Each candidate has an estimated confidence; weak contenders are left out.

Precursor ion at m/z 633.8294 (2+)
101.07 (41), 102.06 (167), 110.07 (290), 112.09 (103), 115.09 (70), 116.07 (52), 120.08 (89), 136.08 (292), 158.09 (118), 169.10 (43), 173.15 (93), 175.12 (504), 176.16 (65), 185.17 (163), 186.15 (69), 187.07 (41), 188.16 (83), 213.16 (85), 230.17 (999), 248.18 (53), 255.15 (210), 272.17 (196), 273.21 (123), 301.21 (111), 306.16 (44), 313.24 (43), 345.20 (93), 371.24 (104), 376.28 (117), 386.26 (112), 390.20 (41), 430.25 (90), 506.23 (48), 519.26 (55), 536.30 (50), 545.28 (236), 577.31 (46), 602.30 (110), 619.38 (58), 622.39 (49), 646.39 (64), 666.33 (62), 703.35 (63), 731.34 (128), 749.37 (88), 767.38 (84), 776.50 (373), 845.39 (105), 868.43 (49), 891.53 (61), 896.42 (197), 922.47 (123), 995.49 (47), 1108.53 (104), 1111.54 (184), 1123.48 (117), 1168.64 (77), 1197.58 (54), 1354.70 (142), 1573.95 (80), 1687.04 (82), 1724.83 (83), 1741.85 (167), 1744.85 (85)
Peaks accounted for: 175.12 [y1 +R]; 272.17 [y2 +P]; 371.24 [y3 +V]; 922.47 [y8]; 345.20 [b1 +[+229.1629]-D]; 519.26 [b3 +SS]; 666.33 [b4 +F]; 767.38 [b5 +T]; 896.42 [b6 +E]; 995.49 [b7 +V]; 158.09 [y1-NH3]; 255.15 [y2-NH3]; 749.37 [b5-H2O]; 868.43 [a6]; 102.06 [imm(E)]; 112.09 [imm(R-NH3)]; 120.08 [imm(F)]; 230.17 [tag ion]
Proposed sequence: [+229.1629]-DSSFTEVPR
Match probability: 99%
Modified residues: a TMT 6/10/11-plex tag on the N-terminus
Chemical formula: C52[13C]4H88N13[15N]O19
Share of listed intensity explained: 41%
Cleavages seen: 7 of 8
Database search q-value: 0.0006
Protein: Supervillin (SVIL, O95425)
Species: Homo sapiens

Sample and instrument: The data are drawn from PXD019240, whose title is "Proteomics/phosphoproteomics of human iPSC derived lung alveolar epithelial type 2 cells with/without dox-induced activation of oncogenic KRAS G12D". The sample was prepared from Homo sapiens. The digest was prepared with trypsin. MS/MS acquired on Q Exactive HF-X. Processing: isotope clusters collapsed and converted to charge 1; other peaks left as measured.